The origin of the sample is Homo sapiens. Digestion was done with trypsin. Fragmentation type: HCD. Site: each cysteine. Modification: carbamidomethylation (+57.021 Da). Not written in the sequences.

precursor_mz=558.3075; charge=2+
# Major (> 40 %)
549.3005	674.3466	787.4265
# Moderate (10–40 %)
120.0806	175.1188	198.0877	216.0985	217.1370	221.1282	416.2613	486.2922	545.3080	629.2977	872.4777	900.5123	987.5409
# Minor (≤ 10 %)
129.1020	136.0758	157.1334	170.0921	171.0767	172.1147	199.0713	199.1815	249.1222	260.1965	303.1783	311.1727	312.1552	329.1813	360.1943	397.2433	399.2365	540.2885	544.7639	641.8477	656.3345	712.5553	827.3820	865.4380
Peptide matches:
  QSLIEELQR	very high
PTMs: none; Elemental formula: C47H82N14O17; Monoisotopic mass: 1114.5982 Da; Precursor mass error: +2.0 ppm; Explained intensity: 69%; Protein's organism: Homo sapiens; Neutral mass: 1114.600 Da; Residues whose order the peaks leave open: none
Annotation: {"y1": 175.1188, "b2-H2O": 198.0877, "b2-NH3": 199.0713, "b2": 216.0985, "y2": 303.1783, "b3-H2O": 311.1727, "b3-NH3": 312.1552, "b3": 329.1813, "y3-NH3": 399.2365, "y3": 416.2613, "y4": 545.3080, "p-H2O 2+": 549.3005, "y5-H2O": 656.3345, "y5": 674.3466, "y6": 787.4265, "y7": 900.5123, "y8": 987.5409}